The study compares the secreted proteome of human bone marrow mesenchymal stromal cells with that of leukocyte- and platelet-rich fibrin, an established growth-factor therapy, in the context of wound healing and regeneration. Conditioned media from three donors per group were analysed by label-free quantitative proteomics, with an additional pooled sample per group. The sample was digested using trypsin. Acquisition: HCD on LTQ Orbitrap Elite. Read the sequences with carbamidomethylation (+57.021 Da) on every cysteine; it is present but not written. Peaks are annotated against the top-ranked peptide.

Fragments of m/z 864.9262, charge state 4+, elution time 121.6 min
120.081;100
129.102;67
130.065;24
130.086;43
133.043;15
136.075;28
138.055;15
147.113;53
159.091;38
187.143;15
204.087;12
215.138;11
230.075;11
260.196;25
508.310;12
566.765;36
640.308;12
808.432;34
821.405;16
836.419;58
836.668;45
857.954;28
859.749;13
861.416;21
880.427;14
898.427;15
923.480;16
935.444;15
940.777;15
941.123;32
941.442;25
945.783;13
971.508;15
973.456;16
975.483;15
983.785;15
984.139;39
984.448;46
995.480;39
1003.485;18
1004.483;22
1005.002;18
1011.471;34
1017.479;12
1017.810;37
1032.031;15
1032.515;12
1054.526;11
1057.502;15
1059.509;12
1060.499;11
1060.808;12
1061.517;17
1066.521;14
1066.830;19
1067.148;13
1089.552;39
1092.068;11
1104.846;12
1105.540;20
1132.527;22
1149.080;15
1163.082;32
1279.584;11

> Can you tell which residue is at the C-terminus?
Lysine, written K.

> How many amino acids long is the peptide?
Residue count: 29.

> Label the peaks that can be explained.
147.113 = y1; 260.196 = y2; 508.310 = y4; 880.427 = y7; 995.480 = y8; 1132.527 = y9; 566.765 = y9(2+); 1279.584 = y10; 640.308 = y10(2+); 230.075 = b2; 808.432 = b14(2+); 857.954 = b15(2+); 923.480 = b16(2+); 1003.485 = b17(2+); 1089.552 = b19(2+); 1163.082 = b20(2+); 821.405 = b21(3+); 859.749 = b22(3+); 940.777 = b24(3+); 983.785 = b25(3+); 1017.479 = b26(3+); 129.102 = y1-18; 130.086 = y1-17; 120.081 = F immonium; 133.043 = C(cam) immonium; 1017.810 = b26(3+) 13C

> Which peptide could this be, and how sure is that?
DNPNLPRLVRPEVDVMCTAFHDNEETFLK
ID confidence: 99%
Competing matches: none